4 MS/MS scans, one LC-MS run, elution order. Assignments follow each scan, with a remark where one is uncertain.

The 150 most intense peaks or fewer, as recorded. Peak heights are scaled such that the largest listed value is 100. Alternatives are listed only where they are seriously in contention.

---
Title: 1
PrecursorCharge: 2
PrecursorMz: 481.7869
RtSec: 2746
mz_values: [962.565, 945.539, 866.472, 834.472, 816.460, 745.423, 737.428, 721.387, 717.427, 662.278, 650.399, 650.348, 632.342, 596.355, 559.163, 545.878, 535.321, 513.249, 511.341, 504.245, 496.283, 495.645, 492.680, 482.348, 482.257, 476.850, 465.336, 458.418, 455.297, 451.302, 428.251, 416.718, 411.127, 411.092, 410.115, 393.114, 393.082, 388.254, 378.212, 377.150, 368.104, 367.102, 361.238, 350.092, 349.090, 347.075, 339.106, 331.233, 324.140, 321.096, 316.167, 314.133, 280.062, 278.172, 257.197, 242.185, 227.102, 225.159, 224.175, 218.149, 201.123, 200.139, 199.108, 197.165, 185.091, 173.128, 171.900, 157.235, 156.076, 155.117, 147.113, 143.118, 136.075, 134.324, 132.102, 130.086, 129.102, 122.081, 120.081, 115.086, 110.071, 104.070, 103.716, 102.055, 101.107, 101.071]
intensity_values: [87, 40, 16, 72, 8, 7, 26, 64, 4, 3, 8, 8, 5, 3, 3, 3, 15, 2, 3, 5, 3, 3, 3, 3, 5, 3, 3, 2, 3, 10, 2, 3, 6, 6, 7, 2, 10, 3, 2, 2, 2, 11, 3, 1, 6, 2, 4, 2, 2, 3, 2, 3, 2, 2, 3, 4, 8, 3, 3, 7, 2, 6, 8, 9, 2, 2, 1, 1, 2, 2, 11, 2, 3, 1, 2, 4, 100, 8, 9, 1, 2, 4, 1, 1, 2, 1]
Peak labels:
101.11 a1
120.08 immonium F
129.10 y1-H2O
130.09 y1-NH3
147.11 y1
200.14 y2-H2O
201.12 y2-NH3
218.15 y2
224.18 b2-H2O
225.16 b2-NH3
242.19 b2
331.23 y3
388.25 y4
428.25 b4
535.32 y5
632.34 b6
650.35 y6
717.43 a7
721.39 y7
745.42 b7
816.46 b8
834.47 y8
962.57 p
Candidates:
#1 KLADFGLAK - weak, 50%
#2 KIADFGLAK - weak, 50%

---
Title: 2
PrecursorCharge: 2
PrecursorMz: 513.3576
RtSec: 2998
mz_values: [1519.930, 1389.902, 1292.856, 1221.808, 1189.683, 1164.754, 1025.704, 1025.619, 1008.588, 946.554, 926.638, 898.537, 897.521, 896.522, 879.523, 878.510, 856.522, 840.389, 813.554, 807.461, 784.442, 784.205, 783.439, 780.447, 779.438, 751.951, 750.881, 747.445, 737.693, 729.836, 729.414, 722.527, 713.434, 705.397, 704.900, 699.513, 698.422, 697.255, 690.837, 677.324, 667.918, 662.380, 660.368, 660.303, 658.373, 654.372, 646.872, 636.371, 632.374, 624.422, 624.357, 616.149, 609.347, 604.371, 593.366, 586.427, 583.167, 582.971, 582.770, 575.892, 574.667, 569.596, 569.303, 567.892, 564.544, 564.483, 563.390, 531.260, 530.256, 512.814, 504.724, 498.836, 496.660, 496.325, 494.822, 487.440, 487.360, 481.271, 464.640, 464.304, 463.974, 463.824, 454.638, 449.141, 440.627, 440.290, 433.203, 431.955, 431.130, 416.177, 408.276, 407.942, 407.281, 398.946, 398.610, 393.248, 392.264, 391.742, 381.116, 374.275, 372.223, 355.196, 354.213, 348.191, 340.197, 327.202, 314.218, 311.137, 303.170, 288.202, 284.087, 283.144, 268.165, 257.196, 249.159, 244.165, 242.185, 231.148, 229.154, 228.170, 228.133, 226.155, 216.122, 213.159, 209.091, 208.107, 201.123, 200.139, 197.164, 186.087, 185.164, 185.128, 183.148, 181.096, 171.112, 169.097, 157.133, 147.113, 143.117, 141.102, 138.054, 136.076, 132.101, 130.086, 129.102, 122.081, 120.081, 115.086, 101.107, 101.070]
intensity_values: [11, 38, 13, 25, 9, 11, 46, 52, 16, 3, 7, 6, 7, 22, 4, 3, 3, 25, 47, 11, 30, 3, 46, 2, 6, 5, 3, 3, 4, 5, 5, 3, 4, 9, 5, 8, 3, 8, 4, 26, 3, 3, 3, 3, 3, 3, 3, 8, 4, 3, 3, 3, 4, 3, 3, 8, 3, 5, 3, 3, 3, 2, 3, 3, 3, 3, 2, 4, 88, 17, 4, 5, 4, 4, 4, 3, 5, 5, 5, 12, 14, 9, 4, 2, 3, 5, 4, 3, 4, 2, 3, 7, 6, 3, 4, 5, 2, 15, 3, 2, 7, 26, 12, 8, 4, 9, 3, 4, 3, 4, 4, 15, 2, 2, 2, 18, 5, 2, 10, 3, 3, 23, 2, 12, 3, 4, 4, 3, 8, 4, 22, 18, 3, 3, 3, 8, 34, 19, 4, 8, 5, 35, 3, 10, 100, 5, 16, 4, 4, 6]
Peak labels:
101.11 immonium K
129.10 y1-H2O
130.09 y1-NH3
147.11 y1
185.16 a2
213.16 b2
257.20 y2-H2O
327.20 b3
374.28 y3
407.28 y7++
440.29 b4
463.82 y8++
487.36 y4
586.43 y5
699.51 y6
813.55 y7
926.64 y8
1025.70 p
Candidates:
#1 VLNLVIVKK - strong, 90%
Order not fixed by the main ion series: V7-K8

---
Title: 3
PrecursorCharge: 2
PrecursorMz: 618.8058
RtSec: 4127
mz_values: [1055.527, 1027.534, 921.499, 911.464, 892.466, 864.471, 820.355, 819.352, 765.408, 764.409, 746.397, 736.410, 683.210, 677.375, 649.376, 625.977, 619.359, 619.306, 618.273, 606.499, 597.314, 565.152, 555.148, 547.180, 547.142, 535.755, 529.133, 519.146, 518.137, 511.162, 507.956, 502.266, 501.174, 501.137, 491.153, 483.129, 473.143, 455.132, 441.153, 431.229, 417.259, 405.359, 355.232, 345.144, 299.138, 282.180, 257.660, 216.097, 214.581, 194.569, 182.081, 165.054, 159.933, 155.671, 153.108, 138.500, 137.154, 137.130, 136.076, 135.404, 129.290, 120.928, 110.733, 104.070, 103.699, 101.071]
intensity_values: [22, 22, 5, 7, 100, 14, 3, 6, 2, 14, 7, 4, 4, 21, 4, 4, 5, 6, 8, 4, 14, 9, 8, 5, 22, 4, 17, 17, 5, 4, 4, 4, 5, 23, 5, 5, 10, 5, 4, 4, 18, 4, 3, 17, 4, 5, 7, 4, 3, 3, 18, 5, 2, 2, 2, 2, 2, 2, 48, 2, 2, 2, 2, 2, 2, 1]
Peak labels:
101.07 immonium Q
136.08 immonium Y
182.08 y1
216.10 internal SQ
257.66 b4++
345.14 y2
417.26 b3
677.38 b5
736.41 a6
746.40 b6-H2O
764.41 b6
765.41 b6 M+1
864.47 a7
892.47 b7
1027.53 a8
1055.53 b8
Candidates:
#1 RLFPYSQYY - very strong, 99%
Order not fixed by the main ion series: R1-F3

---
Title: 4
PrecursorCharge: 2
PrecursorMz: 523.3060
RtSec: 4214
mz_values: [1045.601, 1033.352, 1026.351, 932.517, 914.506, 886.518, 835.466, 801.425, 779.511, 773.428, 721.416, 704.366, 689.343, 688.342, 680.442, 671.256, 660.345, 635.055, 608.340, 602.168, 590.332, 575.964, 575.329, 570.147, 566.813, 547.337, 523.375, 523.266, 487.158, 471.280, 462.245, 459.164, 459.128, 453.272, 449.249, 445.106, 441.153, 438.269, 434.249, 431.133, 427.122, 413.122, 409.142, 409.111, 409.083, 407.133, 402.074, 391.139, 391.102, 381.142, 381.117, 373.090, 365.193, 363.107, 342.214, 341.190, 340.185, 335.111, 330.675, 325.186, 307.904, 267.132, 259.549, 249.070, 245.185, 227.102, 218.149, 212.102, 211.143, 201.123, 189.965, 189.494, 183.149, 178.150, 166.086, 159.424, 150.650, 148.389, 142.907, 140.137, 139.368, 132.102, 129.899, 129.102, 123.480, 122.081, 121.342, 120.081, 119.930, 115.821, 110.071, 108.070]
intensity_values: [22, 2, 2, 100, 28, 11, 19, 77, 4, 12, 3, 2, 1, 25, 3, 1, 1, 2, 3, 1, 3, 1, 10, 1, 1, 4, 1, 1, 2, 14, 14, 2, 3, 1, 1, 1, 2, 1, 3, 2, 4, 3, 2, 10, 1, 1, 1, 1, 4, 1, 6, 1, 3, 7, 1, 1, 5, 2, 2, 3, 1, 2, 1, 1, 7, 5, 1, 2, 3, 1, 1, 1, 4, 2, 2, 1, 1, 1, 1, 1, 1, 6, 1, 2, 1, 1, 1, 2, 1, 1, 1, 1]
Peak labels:
110.07 immonium H
132.10 y1
183.15 a2
211.14 b2
212.10 internal PN
227.10 internal PE
245.19 y2
325.19 b3
340.19 internal PEL
341.19 internal PEL M+1
365.19 internal NIH
438.27 b4
453.27 y4-H2O
462.25 internal PNIH
471.28 y4
547.34 a5
575.33 b5
590.33 y5-H2O
608.34 y5
688.34 internal PNIHPE
689.34 internal PNIHPE M+1
721.42 y6
773.43 a7
801.43 b7
835.47 y7
886.52 a8
914.51 b8
932.52 y8
1045.60 p
Candidates:
#1 LPNIHPELL - very strong, 99%
Order not fixed by the main ion series: P6-E7

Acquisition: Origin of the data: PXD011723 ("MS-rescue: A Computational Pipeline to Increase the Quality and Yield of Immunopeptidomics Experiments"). The sample comes from Homo sapiens. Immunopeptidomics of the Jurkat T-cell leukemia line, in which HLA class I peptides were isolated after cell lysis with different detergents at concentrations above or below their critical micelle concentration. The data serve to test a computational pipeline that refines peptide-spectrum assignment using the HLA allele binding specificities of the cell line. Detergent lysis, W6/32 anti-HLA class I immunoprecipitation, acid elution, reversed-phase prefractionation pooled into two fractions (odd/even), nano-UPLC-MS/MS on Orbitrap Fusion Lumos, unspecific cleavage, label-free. Which protease was used? None; the peptides were measured undigested. For these measurements the instrument was Orbitrap Fusion Lumos.